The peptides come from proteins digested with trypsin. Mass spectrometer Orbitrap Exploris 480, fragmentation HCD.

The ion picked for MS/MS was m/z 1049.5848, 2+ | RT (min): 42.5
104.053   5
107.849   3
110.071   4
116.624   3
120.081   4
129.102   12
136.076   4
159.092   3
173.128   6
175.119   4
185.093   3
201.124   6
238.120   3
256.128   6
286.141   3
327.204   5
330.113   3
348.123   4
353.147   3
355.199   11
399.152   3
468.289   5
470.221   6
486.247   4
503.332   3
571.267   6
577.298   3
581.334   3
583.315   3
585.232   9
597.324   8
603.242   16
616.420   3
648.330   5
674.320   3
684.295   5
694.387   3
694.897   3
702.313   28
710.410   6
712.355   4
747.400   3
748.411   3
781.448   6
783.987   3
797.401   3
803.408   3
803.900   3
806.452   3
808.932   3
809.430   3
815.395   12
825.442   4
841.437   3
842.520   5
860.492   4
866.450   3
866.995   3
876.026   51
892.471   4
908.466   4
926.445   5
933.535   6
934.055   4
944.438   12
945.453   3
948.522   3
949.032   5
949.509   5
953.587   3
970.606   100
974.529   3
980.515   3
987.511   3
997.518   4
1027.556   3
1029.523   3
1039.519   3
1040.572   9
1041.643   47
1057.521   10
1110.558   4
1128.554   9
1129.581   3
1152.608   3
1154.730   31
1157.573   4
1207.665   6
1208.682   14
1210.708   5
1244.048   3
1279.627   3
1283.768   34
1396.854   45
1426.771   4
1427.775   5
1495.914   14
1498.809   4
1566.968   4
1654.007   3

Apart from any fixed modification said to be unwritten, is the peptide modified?
No reportable modification.

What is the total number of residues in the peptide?
Residue count: 20.

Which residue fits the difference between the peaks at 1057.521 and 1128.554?
The peaks are 71.033 apart, matching alanine (A) with residue mass 71.037.

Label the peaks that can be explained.
  104.053 imm M
  129.102 y1-H2O
  173.128 internal SI-CO
  185.093 internal PS
  201.124 internal SI
  238.120 internal PSA-H2O
  256.128 internal PSA
  330.113 b3-H2O
  348.123 b3
  355.199 internal PSAV
  503.332 y4
  585.232 b6-H2O
  597.324 internal PSAVLE
  603.242 b6
  616.420 y5
  674.320 a7
  684.295 b7-H2O
  702.313 b7
  783.987 y15++
  797.401 b8-H2O
  815.395 b8
  876.026 y17++
  926.445 b9-H2O
  933.535 y18++
  944.438 b9
  953.587 y9-NH3
  970.606 y9
  1029.523 a10
  1039.519 b10-H2O
  1040.572 prec-H2O++
  1041.643 y10
  1057.521 b10
  1110.558 b11-H2O
  1128.554 b11
  1154.730 y11
  1283.768 y12
  1396.854 y13
  1495.914 y14
  1566.968 y15
  1654.007 y16

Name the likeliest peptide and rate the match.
{"MTDPSAVLELAPGSILRLSK": "almost certain, 99%"}

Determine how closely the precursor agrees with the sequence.
The theoretical m/z is 1049.5825, which gives an error of +2.2 ppm.